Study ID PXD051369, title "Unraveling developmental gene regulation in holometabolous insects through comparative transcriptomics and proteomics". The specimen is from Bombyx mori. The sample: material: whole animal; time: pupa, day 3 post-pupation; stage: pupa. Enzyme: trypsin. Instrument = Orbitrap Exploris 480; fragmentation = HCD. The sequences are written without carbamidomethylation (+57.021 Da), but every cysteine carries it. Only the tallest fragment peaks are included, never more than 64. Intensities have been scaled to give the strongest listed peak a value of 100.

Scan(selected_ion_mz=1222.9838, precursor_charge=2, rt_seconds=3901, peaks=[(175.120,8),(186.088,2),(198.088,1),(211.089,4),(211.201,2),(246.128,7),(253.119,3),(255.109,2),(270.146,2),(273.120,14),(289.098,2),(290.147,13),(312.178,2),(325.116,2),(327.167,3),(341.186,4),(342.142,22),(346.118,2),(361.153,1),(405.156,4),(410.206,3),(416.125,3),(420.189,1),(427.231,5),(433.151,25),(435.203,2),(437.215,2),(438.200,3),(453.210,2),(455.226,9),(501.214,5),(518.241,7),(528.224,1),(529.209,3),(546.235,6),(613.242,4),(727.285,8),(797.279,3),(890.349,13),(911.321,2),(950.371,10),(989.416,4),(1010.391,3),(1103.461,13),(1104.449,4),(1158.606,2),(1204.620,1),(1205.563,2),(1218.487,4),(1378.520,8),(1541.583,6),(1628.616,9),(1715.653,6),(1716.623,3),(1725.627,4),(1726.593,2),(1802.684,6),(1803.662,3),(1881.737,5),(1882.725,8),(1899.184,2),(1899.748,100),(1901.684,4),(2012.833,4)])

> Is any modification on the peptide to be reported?
Negative.

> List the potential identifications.
SGQCIPSSSYCDNVYNCYDR (99%)

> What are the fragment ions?
175.120 y1, 186.088 int GQ, 255.109 b3-18, 273.120 b3, 289.098 int QC, 290.147 y2, 346.118 int GQC, 405.156 a4, 416.125 b4-17, 433.151 b4, 435.203 y3-18, 453.210 y3, 518.241 a5, 528.224 b5-18, 529.209 b5-17, 546.235 b5, 613.242 y4, 727.285 y5, 890.349 y6, 950.371 y15^2+, 989.416 y7, 1103.461 y8, 1218.487 y9, 1378.520 y10, 1541.583 y11, 1628.616 y12, 1715.653 y13, 1802.684 y14, 1881.737 y15-18, 1882.725 y15-18 13C, 1899.748 y15, 2012.833 y16

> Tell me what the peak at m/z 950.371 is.
At m/z 950.371 the ion is y15^2+, which denotes the last 15 residues (PSSSYCDNVYNCYDR), charge 2+.

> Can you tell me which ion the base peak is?
That's y15 at m/z 1899.748, in other words the last 15 residues (PSSSYCDNVYNCYDR), charge 1+.

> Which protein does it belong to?
Hemolin (A0A8R2R804), residues 711 to 730 (shared; other genes: 9).